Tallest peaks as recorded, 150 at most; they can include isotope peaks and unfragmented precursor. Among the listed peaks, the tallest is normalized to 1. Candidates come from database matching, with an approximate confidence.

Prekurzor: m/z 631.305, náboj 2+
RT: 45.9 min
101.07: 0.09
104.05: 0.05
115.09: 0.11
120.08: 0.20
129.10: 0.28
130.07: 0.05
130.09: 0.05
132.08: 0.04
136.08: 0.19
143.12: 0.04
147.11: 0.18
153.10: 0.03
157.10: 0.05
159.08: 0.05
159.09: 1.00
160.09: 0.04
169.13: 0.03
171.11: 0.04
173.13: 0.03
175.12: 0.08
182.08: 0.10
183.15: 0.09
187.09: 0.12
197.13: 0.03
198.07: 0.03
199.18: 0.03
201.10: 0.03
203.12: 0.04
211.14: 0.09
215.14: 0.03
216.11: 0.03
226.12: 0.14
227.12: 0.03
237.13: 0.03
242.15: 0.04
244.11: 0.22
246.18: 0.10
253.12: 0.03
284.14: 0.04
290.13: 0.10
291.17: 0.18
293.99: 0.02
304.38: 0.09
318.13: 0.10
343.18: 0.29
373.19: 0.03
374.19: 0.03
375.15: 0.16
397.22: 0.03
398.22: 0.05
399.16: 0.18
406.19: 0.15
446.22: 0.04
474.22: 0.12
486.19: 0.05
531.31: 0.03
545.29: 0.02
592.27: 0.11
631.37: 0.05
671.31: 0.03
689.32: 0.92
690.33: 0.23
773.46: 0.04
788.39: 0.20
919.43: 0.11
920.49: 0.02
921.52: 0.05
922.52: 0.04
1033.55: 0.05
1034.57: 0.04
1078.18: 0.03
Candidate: VGWMVPWDSGK
P(correct): 0.99
PTMs: none | Molecular formula: C59H84N14O15S | Monoisotopic mass: 1260.5961 Da | Matched intensity: 67% | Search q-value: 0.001 | Measured neutral mass: 1260.595 Da | Order not shown by the fragments: V1-G2, S9-G10
Peak assignments: 159.09 = imm W | 689.32 = y6 | 343.18 = b3 | 129.10 = a2 | 690.33 = y6 isotope | 244.11 = internal GW | 788.39 = y7 | 291.17 = y3 | 147.11 = y1 | 399.16 = internal PWD | 375.15 = internal GWM | 406.19 = y4 | 474.22 = b4 | 592.27 = y5 | 919.43 = y8 | 290.13 = internal WM-CO | 318.13 = internal WM | 486.19 = internal PWDS | 104.05 = imm M | 157.10 = b2 | 130.09 = y1-NH3 | 284.14 = internal PW | 160.09 = imm W isotope | 446.22 = a4 | 671.31 = y6-H2O | 197.13 = internal VP | 169.13 = internal VP-CO | 216.11 = internal GW-CO

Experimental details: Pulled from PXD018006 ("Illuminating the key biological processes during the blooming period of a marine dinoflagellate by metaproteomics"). Sample: Prorocentrum donghaiense. Sample conditions: material: cells (field phytoplankton); setting: coastal sea, dinoflagellate bloom area; extract: tryptic peptides, high-pH reversed-phase fraction. For digestion, trypsin was used. Acquisition details: instrument Q Exactive HF, fragmentation HCD.